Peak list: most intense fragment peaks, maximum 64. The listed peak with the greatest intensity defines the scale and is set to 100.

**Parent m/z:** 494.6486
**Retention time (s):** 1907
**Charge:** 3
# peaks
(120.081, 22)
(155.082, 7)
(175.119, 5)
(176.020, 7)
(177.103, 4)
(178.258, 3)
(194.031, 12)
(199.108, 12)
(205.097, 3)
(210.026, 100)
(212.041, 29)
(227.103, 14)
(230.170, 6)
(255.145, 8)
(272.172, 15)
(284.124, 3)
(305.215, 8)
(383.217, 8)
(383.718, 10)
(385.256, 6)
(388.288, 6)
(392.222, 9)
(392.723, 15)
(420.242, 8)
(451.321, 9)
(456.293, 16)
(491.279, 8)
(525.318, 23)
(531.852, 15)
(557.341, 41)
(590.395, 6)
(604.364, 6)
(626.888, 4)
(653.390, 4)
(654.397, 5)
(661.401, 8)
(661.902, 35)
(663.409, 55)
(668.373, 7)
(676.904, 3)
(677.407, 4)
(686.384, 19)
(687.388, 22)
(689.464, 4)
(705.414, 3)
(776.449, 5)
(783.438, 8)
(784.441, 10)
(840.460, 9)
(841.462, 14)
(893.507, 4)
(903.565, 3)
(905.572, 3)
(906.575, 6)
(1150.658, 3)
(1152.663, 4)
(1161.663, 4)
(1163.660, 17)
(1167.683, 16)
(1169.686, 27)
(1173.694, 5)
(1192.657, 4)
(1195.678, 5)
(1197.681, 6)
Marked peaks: 305.215 = tag ion | 420.242 = b1 | 451.321 = y1 | 491.279 = b2 | 531.852 = y7²⁺ | 590.395 = y2-NH3 | 604.364 = b3 | 689.464 = y3-NH3 | 705.414 = b4 | 776.449 = b5
Proposed sequence: [+304.2071]-DAITAVRK[+304.2071] (confidence 0.90)
Calculated monoisotopic mass: 1480.9223 Da | Error: +1.2 ppm | Intensity explained: 9% | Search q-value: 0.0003 | Order not shown by the fragments: V6-R7

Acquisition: The sample analysed here came from Mus musculus. Sample conditions: material: heart. Proteins were digested with trypsin. Fragment spectra were generated by HCD and measured on Orbitrap Fusion Lumos.